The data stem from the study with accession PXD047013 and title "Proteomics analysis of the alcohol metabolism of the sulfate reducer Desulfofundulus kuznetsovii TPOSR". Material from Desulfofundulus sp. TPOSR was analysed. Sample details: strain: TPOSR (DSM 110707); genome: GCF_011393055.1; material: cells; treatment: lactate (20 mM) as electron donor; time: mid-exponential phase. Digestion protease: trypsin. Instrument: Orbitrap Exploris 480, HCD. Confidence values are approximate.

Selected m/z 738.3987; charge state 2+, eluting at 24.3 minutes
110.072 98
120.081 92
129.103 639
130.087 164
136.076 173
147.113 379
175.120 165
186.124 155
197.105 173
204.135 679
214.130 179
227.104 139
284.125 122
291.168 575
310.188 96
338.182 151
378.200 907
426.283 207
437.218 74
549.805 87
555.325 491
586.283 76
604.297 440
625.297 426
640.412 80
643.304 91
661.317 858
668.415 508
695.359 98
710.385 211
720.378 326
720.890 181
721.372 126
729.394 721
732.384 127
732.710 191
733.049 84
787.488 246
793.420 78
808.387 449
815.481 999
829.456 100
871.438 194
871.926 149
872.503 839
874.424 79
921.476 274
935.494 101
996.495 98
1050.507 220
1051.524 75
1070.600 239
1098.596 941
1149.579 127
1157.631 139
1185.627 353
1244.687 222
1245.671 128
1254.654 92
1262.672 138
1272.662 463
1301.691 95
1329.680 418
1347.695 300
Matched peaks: 147.113 is y1; 204.135 is y2; 291.168 is y3; 378.200 is y4; 604.297 is y6; 661.317 is y7; 808.387 is y8; 921.476 is y9; 1050.507 is y10; 1149.579 is y11; 1262.672 is y12; 214.130 is b2; 426.283 is b4; 555.325 is b5; 668.415 is b6; 815.481 is b7; 872.503 is b8; 1098.596 is b10; 549.805 is b10 2+; 1185.627 is b11; 1272.662 is b12; 1329.680 is b13; 129.103 is y1-H2O; 130.087 is y1-NH3; 186.124 is y2-H2O; 586.283 is y6-H2O; 643.304 is y7-H2O; 197.105 is b2-NH3; 310.188 is b3-NH3; 1254.654 is b12-H2O; 640.412 is a6; 787.488 is a7; 1070.600 is a10; 1157.631 is a11; 1301.691 is a13; 729.394 is prec-H2O 2+; 227.104 is int PE; 284.125 is int GPE; 120.081 is Imm-F
Match: GRIVELFGPESSGK
Probability: 99%
Elemental formula: C65H106N18O21
Calculated mass: 1474.7780 Da
Precursor error: +3.3 ppm
Intensity explained: 78%
Residues whose order the peaks leave open: G1-R2, P9-E10